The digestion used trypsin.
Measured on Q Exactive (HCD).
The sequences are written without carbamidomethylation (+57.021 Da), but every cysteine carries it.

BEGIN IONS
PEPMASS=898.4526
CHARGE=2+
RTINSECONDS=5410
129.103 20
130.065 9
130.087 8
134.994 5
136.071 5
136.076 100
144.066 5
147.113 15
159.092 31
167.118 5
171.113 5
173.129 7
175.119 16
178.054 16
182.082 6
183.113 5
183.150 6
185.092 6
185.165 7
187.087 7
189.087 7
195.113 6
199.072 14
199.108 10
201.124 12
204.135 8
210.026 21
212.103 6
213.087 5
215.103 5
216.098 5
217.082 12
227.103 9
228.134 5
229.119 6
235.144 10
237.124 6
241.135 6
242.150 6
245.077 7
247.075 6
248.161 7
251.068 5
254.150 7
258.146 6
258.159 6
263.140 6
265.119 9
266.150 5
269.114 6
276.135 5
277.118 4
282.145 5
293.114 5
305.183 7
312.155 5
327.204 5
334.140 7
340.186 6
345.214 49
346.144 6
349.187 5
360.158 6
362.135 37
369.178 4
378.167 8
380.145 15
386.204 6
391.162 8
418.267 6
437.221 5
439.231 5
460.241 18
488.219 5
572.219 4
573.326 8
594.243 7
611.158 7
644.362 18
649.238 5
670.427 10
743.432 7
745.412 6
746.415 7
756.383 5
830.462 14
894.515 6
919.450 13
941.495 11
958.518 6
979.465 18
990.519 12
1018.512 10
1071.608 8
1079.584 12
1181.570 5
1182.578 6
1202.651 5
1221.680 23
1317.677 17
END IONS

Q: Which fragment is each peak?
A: [(129.103, "y1-H2O+"), (130.087, "y1-NH3+"), (136.076, "imm. Y"), (147.113, "y1+"), (189.087, "a2+"), (199.072, "b2-H2O+"), (217.082, "b2+"), (248.161, "y2+"), (258.146, "internal SGI"), (327.204, "y3-H2O+"), (345.214, "y3+"), (346.144, "internal VDM"), (360.158, "internal DMI"), (362.135, "b3-H2O+"), (378.167, "internal YVD"), (380.145, "b3+"), (386.204, "internal IQSG"), (460.241, "y4+"), (488.219, "internal DMIQ"), (573.326, "y5+"), (594.243, "b5+"), (743.432, "y7+"), (830.462, "y8+"), (941.495, "y9-NH3+"), (958.518, "y9+"), (1071.608, "y10+"), (1202.651, "y11+"), (1317.677, "y12+")]

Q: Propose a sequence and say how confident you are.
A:
1. DTYVDMIQSGIIDPTK - 0.90